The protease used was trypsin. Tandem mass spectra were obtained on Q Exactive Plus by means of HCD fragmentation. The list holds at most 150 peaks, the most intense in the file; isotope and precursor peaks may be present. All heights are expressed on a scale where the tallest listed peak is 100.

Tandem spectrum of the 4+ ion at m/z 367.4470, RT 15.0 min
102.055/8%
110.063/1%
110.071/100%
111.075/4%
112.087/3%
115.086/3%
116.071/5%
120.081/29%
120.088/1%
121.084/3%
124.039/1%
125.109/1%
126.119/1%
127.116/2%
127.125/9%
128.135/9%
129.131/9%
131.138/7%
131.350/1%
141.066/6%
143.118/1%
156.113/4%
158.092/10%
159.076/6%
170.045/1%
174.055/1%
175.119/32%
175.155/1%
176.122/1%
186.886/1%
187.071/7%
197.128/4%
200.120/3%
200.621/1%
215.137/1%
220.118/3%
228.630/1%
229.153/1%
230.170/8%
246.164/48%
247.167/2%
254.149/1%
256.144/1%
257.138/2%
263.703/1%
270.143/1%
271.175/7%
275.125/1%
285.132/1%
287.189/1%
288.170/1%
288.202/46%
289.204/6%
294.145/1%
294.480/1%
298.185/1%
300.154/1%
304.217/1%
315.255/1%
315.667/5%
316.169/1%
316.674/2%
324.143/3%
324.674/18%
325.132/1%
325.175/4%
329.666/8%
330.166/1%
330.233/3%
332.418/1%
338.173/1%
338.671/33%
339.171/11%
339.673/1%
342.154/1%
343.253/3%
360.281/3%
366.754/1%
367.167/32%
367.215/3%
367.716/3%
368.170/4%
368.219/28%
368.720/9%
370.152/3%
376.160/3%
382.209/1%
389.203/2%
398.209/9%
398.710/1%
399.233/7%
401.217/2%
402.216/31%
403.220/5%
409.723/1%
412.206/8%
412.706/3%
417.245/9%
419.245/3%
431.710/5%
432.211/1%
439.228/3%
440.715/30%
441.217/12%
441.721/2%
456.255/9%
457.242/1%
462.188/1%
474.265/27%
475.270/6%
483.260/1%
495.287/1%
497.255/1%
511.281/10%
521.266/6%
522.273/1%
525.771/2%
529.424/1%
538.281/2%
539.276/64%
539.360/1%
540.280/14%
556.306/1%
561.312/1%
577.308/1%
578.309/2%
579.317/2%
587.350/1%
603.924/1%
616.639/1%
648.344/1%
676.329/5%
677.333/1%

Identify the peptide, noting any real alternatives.
(tmt)-GDHHFGLGELR (0.99)

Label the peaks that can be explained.
110.071 imm. H | 539.276 b3 | 288.202 y2 | 338.671 b4++ | 175.119 y1 | 402.216 b2 | 440.715 b6++ | 120.081 imm. F | 474.265 y4 | 540.280 b3 isotope | 441.217 b6++ isotope | 339.171 b4++ isotope | 158.092 y1-NH3 | 511.281 a3 | 128.135 reporter ion | 417.245 y3 | 127.125 reporter ion | 129.131 reporter ion | 456.255 y4-H2O | 230.170 whole tag | 102.055 imm. E | 412.206 b5++ | 329.666 b4-H2O++ | 271.175 y2-NH3 | 399.233 y3-H2O | 187.071 internal GE | 131.138 reporter ion | 159.076 internal GE-CO | 521.266 b3-H2O | 475.270 y4 isotope | 289.204 y2 isotope | 431.710 b6-H2O++ | 403.220 b2 isotope | 676.329 b4 | 111.075 imm. H isotope | 112.087 imm. R-NH3 | 200.120 y3-H2O++ | 412.706 b5++ isotope | 121.084 imm. F isotope | 441.721 b6++ 2nd isotope | 525.771 b8++ | 257.138 internal HF-CO | 432.211 b6-H2O++ isotope | 270.143 b3++ | 342.154 internal HFG | 330.166 b4-H2O++ isotope | 275.125 internal HH | 176.122 y1 isotope | 587.350 y5 | 285.132 internal HF | 126.119 reporter ion | 294.145 b6+++ | 457.242 y4-NH3 | 300.154 internal LGE | 287.189 b1 | 522.273 b3-H2O isotope | 497.255 b7++ | 200.621 y3-H2O++ isotope | 677.333 b4 isotope | 648.344 a4 | 339.673 b4++ 2nd isotope | 228.630 y4-H2O++ | 294.480 b6+++ isotope

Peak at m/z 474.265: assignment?
mz=474.265; ion=y4; description=the last 4 residues (GELR), charge 1+

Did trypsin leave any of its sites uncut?
Count: 0.